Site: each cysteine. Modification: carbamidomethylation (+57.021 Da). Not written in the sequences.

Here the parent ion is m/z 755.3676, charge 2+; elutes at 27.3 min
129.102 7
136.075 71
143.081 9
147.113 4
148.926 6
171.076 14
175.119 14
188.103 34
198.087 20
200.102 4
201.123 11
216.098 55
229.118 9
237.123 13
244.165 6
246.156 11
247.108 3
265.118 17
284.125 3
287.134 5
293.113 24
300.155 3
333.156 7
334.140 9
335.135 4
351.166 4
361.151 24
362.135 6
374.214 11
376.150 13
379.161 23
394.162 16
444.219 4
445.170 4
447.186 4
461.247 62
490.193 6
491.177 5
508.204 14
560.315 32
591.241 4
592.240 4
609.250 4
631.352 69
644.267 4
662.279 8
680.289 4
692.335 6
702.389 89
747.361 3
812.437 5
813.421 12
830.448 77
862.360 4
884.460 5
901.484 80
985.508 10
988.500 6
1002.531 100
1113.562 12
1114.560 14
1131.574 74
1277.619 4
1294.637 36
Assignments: 175.119 y(1) +R | 246.156 y(2) +A | 374.214 y(3) +Q | 461.247 y(4) +S | 560.315 y(5) +V | 631.352 y(6) +A | 702.389 y(7) +A | 830.448 y(8) +Q | 901.484 y(9) +A | 1002.531 y(10) +T | 1131.574 y(11) +E | 1294.637 y(12) +Y | 216.098 b(2) +NT | 379.161 b(3) +Y | 508.204 b(4) +E | 609.250 b(5) +T | 680.289 b(6) +A | 444.219 y(4)-NH3 | 812.437 y(8)-H2O | 813.421 y(8)-NH3 | 884.460 y(9)-NH3 | 985.508 y(10)-NH3 | 1113.562 y(11)-H2O | 1277.619 y(12)-NH3 | 198.087 b(2)-H2O | 361.151 b(3)-H2O | 362.135 b(3)-NH3 | 490.193 b(4)-H2O | 491.177 b(4)-NH3 | 591.241 b(5)-H2O | 662.279 b(6)-H2O | 862.360 b(8)-NH3 | 188.103 a(2) | 351.166 a(3) | 143.081 internal-AA | 200.102 internal-AQ | 237.123 internal-TY-CO | 247.108 internal-TY-H2O | 265.118 internal-TY | 287.134 internal-SQA | 293.113 internal-YE | 376.150 internal-TYE-H2O | 394.162 internal-TYE | 136.075 immonium Y | 1114.560 y(11)-H2O iso1
Ranking:
  NTYETAQAAVSQAR: confident
Modified residues: none; Molecular formula: C62H100N20O24; Precursor mass error: -0.9 ppm; Explained intensity: 90%; Cleavages seen: 12 of 13; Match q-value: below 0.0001; Measured neutral mass: 1508.721 Da; Order not shown by the fragments: N1-T2

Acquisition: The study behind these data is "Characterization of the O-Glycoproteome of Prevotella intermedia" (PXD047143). The sample was taken from Prevotella intermedia ATCC 25611 = DSM 20706. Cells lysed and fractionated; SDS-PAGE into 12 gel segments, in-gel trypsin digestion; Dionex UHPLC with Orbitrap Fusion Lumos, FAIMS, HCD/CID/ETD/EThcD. The sample: strain: ATCC 25611. enzyme=trypsin. Acquired on Orbitrap Fusion Lumos.